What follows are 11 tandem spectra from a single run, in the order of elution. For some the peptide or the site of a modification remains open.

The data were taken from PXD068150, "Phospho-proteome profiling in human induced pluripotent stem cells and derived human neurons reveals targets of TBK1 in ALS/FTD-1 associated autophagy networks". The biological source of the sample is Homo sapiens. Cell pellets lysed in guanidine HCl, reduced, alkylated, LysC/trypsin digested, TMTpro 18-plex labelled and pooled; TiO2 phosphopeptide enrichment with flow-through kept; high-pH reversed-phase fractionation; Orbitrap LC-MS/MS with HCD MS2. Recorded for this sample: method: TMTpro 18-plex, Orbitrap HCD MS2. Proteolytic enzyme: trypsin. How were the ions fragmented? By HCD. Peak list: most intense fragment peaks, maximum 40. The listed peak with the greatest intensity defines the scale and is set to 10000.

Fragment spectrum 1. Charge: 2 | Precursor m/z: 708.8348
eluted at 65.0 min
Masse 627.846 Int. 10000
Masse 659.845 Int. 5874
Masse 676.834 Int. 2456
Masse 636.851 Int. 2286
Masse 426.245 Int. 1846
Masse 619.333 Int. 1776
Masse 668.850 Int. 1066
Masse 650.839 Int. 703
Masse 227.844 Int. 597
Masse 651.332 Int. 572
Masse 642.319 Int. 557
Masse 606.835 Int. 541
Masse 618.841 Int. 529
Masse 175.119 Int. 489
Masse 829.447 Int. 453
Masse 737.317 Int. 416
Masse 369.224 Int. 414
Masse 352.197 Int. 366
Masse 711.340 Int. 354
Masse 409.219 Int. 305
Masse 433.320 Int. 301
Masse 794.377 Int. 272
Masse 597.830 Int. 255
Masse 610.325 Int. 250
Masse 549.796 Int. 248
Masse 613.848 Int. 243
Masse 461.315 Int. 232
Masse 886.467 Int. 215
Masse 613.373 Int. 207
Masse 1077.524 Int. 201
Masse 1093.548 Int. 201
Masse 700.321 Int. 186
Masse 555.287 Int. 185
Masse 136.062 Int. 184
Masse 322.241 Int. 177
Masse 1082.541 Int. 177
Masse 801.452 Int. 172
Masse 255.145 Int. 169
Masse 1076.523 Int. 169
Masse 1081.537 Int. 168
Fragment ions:
  175.119 y1
  369.224 y3
  426.245 y4
  555.287 y5
  642.319 y6
  461.315 b1
  255.145 y2-NH3
  352.197 y3-NH3
  409.219 y4-NH3
  711.340 y7-H3PO4
  433.320 a1
  659.845 precursor-H3PO4++
  676.834 precursor-CH4SO++
  700.321 precursor-NH3++
Suggested sequence: [TMTpro]-RM[Oxidation]S[Phospho]SEGPPR
Reliability: strong, 95%
Chemical formula: C48[13C]7H95N16[15N]2O21PS
Monoisotopic mass: 1415.6553 Da
Protein: Ataxin-2 (ATXN2, Q99700)

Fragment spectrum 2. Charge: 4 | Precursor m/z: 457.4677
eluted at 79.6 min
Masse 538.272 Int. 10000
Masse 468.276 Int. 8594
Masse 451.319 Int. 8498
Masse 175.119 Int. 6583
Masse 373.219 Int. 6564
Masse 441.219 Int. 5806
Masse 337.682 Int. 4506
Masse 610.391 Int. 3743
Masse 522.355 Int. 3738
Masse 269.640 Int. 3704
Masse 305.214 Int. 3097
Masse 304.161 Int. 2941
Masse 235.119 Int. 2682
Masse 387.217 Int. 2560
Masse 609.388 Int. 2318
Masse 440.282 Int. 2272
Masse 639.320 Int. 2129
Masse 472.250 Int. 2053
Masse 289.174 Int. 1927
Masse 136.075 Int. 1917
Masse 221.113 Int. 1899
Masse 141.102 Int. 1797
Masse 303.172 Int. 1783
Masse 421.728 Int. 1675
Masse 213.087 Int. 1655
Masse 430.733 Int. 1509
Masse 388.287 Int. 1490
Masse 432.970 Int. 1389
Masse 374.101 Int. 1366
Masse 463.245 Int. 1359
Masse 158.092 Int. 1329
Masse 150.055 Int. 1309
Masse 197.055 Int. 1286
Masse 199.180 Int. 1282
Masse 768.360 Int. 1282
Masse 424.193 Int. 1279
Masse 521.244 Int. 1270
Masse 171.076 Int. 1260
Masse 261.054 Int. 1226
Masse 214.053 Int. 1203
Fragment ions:
  175.119 y1
  304.161 y2
  441.219 y3
  221.113 y3++
  538.272 y4
  269.640 y4++
  639.320 y5
  768.360 y6
  468.276 b1
  303.172 b2++
  158.092 y1-NH3
  424.193 y3-NH3
  521.244 y4-NH3
  337.682 b3-H3PO4++
  387.217 b4-H3PO4++
  430.733 b5-H3PO4++
  440.282 a1
  432.970 precursor-H3PO4++++
  235.119 PH internal
  136.075 imm Y
  305.214 tag ion
Suggested sequence: [TMTpro]-YHS[Phospho]VSTETPHER
Reliability: strong, 90%
Chemical formula: C69[13C]7H117N20[15N]2O28P
Monoisotopic mass: 1825.8321 Da
Protein: TBC1 domain family member 1 (TBC1D1, Q86TI0)

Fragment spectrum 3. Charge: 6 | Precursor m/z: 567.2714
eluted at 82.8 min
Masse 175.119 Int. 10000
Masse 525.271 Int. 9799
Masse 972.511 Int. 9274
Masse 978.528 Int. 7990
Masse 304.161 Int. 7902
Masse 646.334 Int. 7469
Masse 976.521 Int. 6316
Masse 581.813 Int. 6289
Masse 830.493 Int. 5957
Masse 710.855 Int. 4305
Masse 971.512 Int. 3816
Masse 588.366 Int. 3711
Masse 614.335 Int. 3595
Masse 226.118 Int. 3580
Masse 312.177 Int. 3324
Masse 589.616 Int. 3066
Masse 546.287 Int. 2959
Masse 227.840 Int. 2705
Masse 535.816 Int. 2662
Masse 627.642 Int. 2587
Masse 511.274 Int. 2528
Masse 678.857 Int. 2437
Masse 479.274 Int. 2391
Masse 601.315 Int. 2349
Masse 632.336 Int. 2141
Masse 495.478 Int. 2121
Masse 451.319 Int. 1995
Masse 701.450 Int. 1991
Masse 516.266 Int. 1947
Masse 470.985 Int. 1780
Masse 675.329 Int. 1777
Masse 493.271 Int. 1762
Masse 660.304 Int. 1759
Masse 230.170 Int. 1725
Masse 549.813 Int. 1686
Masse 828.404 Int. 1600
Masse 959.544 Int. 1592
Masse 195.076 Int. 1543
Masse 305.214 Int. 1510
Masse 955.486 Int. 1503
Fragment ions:
  175.119 y1
  312.177 y2
  660.304 y14+++
  525.271 b7++
  581.813 b8++
  646.334 b9++
  710.855 b10++
  601.315 y8-H3PO4++
  828.404 y12-H3PO4++
  516.266 b7-H2O++
  305.214 tag ion
Suggested sequence: [TMTpro]-ARPM[Oxidation]EGSLEEPQETSHSGS[Phospho]DK[TMTpro]EHR
Reliability: weak, 40%
Also possible: [TMTpro]-ARPM[Oxidation]EGSLEEPQETSHS[Phospho]GSDK[TMTpro]EHR (very weak, 35%); [TMTpro]-ARPM[Oxidation]EGSLEEPQETS[Phospho]HSGSDK[TMTpro]EHR (very weak, 10%)
The doubt is over which residue is modified.
Protein: Regulator of nonsense transcripts 3A (UPF3A, Q9H1J1)

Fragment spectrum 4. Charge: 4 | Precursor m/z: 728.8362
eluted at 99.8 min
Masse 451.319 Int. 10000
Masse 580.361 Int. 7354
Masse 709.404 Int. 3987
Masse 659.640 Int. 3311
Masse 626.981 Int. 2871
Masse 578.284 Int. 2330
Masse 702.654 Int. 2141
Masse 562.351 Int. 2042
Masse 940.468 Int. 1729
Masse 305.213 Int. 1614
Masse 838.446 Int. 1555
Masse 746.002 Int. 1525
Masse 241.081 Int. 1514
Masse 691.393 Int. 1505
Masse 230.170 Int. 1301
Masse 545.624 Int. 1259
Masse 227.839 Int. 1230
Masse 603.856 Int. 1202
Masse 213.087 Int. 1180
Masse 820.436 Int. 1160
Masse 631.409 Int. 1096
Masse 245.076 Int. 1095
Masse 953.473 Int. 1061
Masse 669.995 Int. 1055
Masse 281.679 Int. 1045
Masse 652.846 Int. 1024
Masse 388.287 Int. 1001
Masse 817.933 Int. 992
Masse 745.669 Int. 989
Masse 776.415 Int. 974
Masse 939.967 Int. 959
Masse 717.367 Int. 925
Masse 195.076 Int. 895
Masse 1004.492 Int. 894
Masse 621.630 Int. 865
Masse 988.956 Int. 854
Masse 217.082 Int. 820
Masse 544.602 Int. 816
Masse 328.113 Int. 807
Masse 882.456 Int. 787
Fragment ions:
  451.319 y1
  580.361 y2
  709.404 y3
  838.446 y4
  953.473 y5
  652.846 b5++
  717.367 b6++
  562.351 y2-H2O
  281.679 y2-H2O++
  691.393 y3-H2O
  820.436 y4-H2O
  603.856 b5-H3PO4++
  776.415 b8-H3PO4++
  988.956 b11-H3PO4++
  217.082 ES internal
  245.076 ED internal
  305.213 tag ion
Suggested sequence: [TMTpro]-K[TMTpro]RS[Phospho]EDESET[Phospho]EDEEEK[TMTpro]
Reliability: strong, 85%
Also possible: [TMTpro]-K[TMTpro]RS[Phospho]EDES[Phospho]ETEDEEEK[TMTpro] (very weak, 15%)
The doubt is over which residue is modified.
Chemical formula: C95[13C]21H191N23[15N]6O52P2
Monoisotopic mass: 2911.3195 Da
Protein: DNA replication licensing factor MCM3 (MCM3, P25205)

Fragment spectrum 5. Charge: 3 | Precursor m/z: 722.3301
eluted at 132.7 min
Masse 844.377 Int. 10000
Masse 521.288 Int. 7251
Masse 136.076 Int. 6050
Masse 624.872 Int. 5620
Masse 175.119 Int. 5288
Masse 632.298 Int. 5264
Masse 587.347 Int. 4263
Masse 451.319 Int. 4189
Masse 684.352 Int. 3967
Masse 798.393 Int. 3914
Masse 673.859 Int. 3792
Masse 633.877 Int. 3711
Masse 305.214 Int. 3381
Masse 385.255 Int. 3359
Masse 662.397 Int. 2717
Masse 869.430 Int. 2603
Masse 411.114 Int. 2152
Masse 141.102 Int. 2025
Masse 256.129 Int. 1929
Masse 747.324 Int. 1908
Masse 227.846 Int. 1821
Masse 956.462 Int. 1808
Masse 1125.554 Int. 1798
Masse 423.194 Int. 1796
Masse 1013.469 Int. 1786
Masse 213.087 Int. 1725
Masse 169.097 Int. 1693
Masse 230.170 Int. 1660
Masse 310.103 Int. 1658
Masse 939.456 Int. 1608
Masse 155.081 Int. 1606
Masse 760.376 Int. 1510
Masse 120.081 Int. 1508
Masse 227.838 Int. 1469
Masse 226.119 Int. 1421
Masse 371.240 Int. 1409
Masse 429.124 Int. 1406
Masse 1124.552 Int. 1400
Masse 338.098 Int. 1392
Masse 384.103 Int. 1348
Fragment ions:
  175.119 y1
  632.298 y6
  747.324 y7
  844.377 y8
  521.288 b2
  684.352 b3
  798.393 b4
  869.430 b5
  956.462 b6
  1124.552 b8-H3PO4
  155.081 GP internal
  213.087 PD internal
  136.076 imm Y
  305.214 tag ion
  1125.554 b8-H3PO4 13C
Suggested sequence: [TMTpro]-TDYNASVS[Phospho]VPDSSGPER
Reliability: strong, 90%
Also possible: [TMTpro]-TDYNAS[Phospho]VSVPDSSGPER (very weak, 5%)
The doubt is over which residue is modified.
Chemical formula: C81[13C]7H139N22[15N]2O37P
Monoisotopic mass: 2163.9646 Da
Protein: Heterogeneous nuclear ribonucleoprotein K (HNRNPK, P61978)

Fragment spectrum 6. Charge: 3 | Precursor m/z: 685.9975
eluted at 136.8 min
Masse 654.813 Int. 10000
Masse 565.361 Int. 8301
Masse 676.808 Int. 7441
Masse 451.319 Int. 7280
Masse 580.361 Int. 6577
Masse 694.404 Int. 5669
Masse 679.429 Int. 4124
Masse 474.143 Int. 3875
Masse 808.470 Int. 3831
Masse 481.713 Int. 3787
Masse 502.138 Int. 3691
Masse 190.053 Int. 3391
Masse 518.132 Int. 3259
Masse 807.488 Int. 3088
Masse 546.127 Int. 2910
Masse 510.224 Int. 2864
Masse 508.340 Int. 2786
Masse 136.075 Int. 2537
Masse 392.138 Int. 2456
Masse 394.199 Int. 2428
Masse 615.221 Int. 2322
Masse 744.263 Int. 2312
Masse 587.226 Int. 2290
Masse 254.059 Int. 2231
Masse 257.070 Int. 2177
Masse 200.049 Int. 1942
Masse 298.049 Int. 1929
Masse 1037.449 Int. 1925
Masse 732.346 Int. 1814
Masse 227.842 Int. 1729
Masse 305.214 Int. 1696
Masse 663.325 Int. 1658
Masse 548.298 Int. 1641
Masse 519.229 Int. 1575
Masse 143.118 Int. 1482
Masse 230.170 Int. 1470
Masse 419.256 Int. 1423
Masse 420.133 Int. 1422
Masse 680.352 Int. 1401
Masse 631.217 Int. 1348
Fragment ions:
  451.319 y1
  580.361 y2
  679.429 y3
  808.470 y4
  419.256 b1
  548.298 b2
  663.325 b3
  732.346 b4-H3PO4
  1037.449 b7-H3PO4
  305.214 tag ion
Suggested sequence: [TMTpro]-NEDS[Phospho]M[Oxidation]TGIEVEK[TMTpro]
Reliability: strong, 90%
Also possible: [TMTpro]-NEDSM[Oxidation]T[Phospho]GIEVEK[TMTpro] (very weak, 10%)
The doubt is over which residue is modified.
Chemical formula: C70[13C]14H141N16[15N]4O34PS
Monoisotopic mass: 2054.9728 Da
Protein: Methylcytosine dioxygenase TET1 (TET1, Q8NFU7)

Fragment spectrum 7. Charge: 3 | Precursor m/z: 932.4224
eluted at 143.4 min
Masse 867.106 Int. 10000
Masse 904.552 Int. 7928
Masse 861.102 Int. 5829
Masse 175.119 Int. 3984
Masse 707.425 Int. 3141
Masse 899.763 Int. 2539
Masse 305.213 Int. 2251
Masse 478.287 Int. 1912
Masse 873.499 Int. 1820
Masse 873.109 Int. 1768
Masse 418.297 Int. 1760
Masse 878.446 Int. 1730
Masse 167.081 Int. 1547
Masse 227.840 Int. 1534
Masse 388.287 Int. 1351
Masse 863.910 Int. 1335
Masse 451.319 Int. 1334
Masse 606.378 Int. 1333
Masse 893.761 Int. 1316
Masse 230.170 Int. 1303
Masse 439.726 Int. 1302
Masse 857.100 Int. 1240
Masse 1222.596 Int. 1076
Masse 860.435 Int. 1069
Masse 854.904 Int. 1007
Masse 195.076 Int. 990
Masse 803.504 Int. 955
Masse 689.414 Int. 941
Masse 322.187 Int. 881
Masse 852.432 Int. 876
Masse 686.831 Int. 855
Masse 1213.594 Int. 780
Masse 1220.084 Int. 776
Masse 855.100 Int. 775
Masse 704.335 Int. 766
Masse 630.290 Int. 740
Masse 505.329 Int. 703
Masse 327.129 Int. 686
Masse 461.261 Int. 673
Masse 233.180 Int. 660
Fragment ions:
  175.119 y1
  478.287 y3
  878.446 y7
  439.726 y7++
  630.290 y10++
  686.831 y11++
  418.297 b1
  505.329 b2
  606.378 b3
  707.425 b4
  461.261 y3-NH3
  860.435 y7-H2O
  863.910 y15-H3PO4++
  689.414 b4-H2O
  873.499 b6-H3PO4
  899.763 precursor-H3PO4+++
  305.213 tag ion
Suggested sequence: [TMTpro]-LSTTPS[Phospho]PTSS[Phospho]LHEDGVEDFRR
Reliability: weak, 45%
Also possible: [TMTpro]-LSTTPS[Phospho]PTS[Phospho]SLHEDGVEDFRR (very weak, 35%); [TMTpro]-LSTTPS[Phospho]PT[Phospho]SSLHEDGVEDFRR (very weak, 20%)
The doubt is over which residue is modified.
Protein: TOX high mobility group box family member 4 (TOX4, O94842)

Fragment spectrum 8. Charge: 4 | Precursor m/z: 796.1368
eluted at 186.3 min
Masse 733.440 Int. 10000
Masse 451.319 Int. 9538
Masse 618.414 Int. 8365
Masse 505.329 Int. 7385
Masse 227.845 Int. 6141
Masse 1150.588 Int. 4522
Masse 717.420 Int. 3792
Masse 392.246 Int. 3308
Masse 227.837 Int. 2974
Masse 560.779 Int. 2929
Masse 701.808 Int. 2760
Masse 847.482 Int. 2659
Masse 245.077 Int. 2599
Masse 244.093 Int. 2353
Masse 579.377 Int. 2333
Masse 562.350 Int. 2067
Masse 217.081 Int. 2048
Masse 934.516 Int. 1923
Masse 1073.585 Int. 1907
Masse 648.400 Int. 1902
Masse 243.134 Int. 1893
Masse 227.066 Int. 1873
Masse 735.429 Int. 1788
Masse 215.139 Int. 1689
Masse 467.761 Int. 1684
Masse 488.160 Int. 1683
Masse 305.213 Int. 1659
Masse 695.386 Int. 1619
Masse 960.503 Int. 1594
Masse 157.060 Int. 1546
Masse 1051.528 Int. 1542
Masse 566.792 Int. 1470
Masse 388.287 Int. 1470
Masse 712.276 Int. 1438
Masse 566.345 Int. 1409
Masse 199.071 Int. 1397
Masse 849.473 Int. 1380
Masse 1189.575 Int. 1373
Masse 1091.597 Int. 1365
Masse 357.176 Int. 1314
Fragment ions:
  451.319 y1
  579.377 y2
  1189.575 y7
  392.246 b1
  505.329 b2
  618.414 b3
  733.440 b4
  847.482 b5
  934.516 b6
  1150.588 b8
  562.350 y2-NH3
  648.400 y3-H3PO4
  735.429 y4-H3PO4
  849.473 y5-H3PO4
  1091.597 y7-H3PO4
  199.071 SE-H2O internal
  215.139 EI-CO internal
  217.081 SE internal
  227.066 ED-H2O internal
  243.134 EI internal
  244.093 DQ internal
  245.077 ED internal
  357.176 DQI internal
  488.160 DEDQ internal
  305.213 tag ion
Suggested sequence: [TMTpro]-SLIDNSSEIEDEDQILENSS[Phospho]QK[TMTpro]
Reliability: strong, 90%
Also possible: [TMTpro]-SLIDNSSEIEDEDQILENS[Phospho]SQK[TMTpro] (very weak, 5%)
The doubt is over which residue is modified.
Chemical formula: C117[13C]14H216N29[15N]4O55P
Monoisotopic mass: 3180.5208 Da
Protein: Fanconi-associated nuclease 1 (FAN1, Q9Y2M0)

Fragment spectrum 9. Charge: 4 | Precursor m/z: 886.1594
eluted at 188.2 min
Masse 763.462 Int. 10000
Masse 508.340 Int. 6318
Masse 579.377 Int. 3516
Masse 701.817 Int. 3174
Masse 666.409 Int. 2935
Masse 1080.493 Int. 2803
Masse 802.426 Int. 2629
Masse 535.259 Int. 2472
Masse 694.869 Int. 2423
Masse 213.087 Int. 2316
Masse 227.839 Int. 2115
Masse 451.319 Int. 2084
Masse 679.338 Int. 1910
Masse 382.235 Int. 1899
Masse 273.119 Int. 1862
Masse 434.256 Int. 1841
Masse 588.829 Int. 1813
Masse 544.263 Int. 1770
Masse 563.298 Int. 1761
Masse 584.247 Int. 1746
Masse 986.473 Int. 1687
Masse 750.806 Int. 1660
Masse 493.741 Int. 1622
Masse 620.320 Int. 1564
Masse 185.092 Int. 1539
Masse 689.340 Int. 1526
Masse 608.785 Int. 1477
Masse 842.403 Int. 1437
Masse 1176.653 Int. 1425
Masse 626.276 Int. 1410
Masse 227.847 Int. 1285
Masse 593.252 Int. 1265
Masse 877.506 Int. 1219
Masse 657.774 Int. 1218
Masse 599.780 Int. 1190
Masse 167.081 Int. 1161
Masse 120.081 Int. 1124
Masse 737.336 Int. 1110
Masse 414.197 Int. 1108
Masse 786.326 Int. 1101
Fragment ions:
  451.319 y1
  508.340 y2
  579.377 y3
  666.409 y4
  763.462 y5
  382.235 y5++
  877.506 y6
  1176.653 y9
  588.829 y9++
  694.869 y11++
  434.256 b1
  563.298 b2
  620.320 b3
  689.340 b4-H3PO4
  802.426 b5-H3PO4
  167.081 PS-H2O internal
  185.092 PS internal
  213.087 PD internal
  273.119 SGQ internal
  414.197 PTTN internal
  626.276 PDPTTN internal
Suggested sequence: [TMTpro]-EEGS[Phospho]LS[Phospho]DTEADAVSGQLPDPTTNPSAGK[TMTpro]
Reliability: moderate, 65%
Also possible: [TMTpro]-EEGS[Phospho]LSDT[Phospho]EADAVSGQLPDPTTNPSAGK[TMTpro] (very weak, 20%); [TMTpro]-EEGSLS[Phospho]DT[Phospho]EADAVSGQLPDPTTNPSAGK[TMTpro] (very weak, 5%)
The doubt is over which residue is modified.
Protein: Leucine-rich repeat-containing protein 47 (LRRC47, Q8N1G4)

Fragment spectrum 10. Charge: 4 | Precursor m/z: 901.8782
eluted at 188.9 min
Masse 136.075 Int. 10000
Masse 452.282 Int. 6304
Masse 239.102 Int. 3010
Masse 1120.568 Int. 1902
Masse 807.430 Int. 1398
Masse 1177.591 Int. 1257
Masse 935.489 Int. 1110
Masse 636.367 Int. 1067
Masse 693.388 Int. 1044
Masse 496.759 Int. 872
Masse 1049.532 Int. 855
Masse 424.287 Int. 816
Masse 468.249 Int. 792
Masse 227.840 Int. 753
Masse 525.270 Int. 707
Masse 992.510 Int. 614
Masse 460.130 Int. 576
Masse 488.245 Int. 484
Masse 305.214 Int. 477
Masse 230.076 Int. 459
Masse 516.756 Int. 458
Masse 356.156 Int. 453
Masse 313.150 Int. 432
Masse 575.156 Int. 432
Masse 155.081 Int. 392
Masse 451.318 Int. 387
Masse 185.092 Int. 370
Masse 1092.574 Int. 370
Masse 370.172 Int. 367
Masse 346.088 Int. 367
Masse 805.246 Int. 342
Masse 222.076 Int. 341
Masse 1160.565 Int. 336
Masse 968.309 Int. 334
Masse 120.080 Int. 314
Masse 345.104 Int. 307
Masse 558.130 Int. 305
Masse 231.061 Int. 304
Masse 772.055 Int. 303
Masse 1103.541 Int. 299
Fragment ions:
  239.102 y2
  452.282 b1
  636.367 b3
  693.388 b4
  807.430 b5
  935.489 b6
  992.510 b7
  1049.532 b8
  1120.568 b9
  1177.591 b10
  1103.541 b9-NH3
  1160.565 b10-NH3
  424.287 a1
  1092.574 a9
  155.081 GP internal
  185.092 PS internal
  230.076 DN internal
  231.061 DD internal
  313.150 PSQ internal
  345.104 DND internal
  346.088 DDD internal
  356.156 PSGN internal
  370.172 GPSQ internal
  460.130 DNDD internal
  120.080 imm F
  136.075 imm Y
  305.214 tag ion
Suggested sequence: [TMTpro]-FPSGNQGGAGPSQGSGGGTGGS[Phospho]VYTEDNDDDLYG
Reliability: very weak, 25%
Also possible: [TMTpro]-FPSGNQGGAGPS[Phospho]QGSGGGTGGSVYTEDNDDDLYG (very weak, 20%); [TMTpro]-FPSGNQGGAGPSQGS[Phospho]GGGTGGSVYTEDNDDDLYG (very weak, 20%); [TMTpro]-FPSGNQGGAGPSQGSGGGT[Phospho]GGSVYTEDNDDDLYG (very weak, 10%)
The doubt is over which residue is modified.

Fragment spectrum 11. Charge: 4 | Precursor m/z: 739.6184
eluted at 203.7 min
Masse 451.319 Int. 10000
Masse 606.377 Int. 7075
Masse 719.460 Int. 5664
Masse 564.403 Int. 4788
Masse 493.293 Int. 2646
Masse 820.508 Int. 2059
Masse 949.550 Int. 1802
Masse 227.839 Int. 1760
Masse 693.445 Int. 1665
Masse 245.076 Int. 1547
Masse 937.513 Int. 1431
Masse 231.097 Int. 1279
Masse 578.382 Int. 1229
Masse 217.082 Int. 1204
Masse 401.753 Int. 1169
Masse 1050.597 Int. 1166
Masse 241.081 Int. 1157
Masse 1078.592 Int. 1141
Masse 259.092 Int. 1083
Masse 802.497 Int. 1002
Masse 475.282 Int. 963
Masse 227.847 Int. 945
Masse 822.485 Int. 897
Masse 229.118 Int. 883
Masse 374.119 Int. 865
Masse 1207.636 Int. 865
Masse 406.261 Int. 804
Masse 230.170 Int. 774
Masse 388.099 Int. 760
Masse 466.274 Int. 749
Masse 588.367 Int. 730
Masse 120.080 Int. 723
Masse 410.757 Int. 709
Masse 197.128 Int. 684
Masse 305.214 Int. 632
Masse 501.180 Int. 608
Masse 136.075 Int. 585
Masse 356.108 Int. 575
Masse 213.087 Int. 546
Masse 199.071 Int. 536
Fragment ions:
  451.319 y1
  564.403 y2
  693.445 y3
  822.485 y4
  937.513 y5
  1050.597 y6
  406.261 b1
  493.293 b2
  606.377 b3
  719.460 b4
  820.508 b5
  949.550 b6
  1078.592 b7
  1207.636 b8
  475.282 b2-H2O
  588.367 b3-H2O
  802.497 b5-H2O
  578.382 a3
  199.071 SE-H2O internal
  213.087 TE-H2O internal
  217.082 SE internal
  229.118 EV internal
  231.097 TE internal
  241.081 EE-H2O internal
  245.076 ED internal
  259.092 EE internal
  356.108 EED-H2O internal
  374.119 EED internal
  305.214 tag ion
Suggested sequence: [TMTpro]-TSLITEEEDS[Phospho]TSEVLDEELK[TMTpro]
Reliability: weak, 40%
Also possible: [TMTpro]-TSLITEEEDSTS[Phospho]EVLDEELK[TMTpro] (very weak, 35%); [TMTpro]-TSLITEEEDST[Phospho]SEVLDEELK[TMTpro] (very weak, 20%)
The doubt is over which residue is modified.
Protein: Soluble lamin-associated protein of 75 kDa (FAM169A, Q9Y6X4)